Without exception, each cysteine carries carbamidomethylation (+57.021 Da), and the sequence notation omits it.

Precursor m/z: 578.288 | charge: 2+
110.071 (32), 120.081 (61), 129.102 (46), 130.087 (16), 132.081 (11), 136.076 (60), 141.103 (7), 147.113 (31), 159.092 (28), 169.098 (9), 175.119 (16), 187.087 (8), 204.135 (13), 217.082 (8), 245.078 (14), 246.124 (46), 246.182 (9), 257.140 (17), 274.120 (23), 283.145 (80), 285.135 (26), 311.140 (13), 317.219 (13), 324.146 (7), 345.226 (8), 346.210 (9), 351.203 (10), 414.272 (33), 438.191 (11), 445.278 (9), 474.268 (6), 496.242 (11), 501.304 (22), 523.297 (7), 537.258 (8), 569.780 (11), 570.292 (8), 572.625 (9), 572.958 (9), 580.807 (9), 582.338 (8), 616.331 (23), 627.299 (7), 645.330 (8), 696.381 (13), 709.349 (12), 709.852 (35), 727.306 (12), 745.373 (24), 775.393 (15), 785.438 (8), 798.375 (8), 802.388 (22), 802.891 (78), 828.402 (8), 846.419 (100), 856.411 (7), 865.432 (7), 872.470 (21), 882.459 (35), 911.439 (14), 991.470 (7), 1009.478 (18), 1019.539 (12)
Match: SWWNHVAQK
ID confidence: 0.99
Runners-up: -
Mods: none | Intensity explained: 26% | Bonds covered: 6 of 8 | Protein match: Fatty acid desaturase 3 (FADS3, Q9Y5Q0) | Observed mass: 1154.561 Da
Labelled peaks: [(147.113, "y1"), (346.210, "y3"), (445.278, "y4"), (582.338, "y5"), (696.381, "y6"), (882.459, "y7"), (274.120, "b2"), (129.102, "y1-H2O"), (130.087, "y1-NH3"), (865.432, "y7-NH3"), (246.124, "a2"), (569.780, "precursor-NH3^2"), (438.191, "int. WNH"), (537.258, "int. WNHV"), (110.071, "imm. H"), (159.092, "imm. W")]
Further peaks fit a co-eluting peptide: FYTEDSPGLK (2+, m/z 578.78): b2 311.140, y3 317.219, y4 414.272, y5 501.304, y6 616.331, y7 745.373, y8 846.419

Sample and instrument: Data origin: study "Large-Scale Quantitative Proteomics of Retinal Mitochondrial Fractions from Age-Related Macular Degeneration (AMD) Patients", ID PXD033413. Sample organism: Homo sapiens. Sample conditions: material: retinal pigment epithelium, organelle-enriched fraction; clinical group: no AMD (Minnesota Grading System stage 1). Digestion: trypsin. Acquisition instrument: Orbitrap Fusion Lumos.